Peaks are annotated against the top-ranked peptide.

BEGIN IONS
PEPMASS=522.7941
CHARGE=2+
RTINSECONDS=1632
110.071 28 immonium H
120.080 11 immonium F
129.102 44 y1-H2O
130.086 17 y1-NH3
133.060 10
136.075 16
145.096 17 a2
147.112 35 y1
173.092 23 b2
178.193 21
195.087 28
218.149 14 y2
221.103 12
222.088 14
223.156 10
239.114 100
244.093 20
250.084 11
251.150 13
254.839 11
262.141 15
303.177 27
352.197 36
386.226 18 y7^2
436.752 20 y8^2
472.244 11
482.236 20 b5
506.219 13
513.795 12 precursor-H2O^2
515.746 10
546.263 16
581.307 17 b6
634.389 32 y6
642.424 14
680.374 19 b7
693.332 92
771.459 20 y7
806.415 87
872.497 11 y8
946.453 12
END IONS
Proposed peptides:
1. TATHAVVFAK	confident, 99%
Modifications: none
Intensity explained: 37%
Backbone bonds with an ion: 8 of 9
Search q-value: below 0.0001
Another precursor seems to contribute: THIFGADGAR, charge 2, m/z 522.76; its peaks: 239.114 -> b2; 303.177 -> y3; 352.197 -> b3; 546.263 -> y6; 693.332 -> y7; 806.415 -> y8

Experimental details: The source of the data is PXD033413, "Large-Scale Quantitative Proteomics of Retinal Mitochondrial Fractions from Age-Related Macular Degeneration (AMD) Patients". The analysed material came from Homo sapiens. Sample details: material: retinal pigment epithelium, organelle-enriched fraction; clinical group: no AMD (Minnesota Grading System stage 1). Protein cleavage by trypsin. Instrument of acquisition: Orbitrap Fusion Lumos.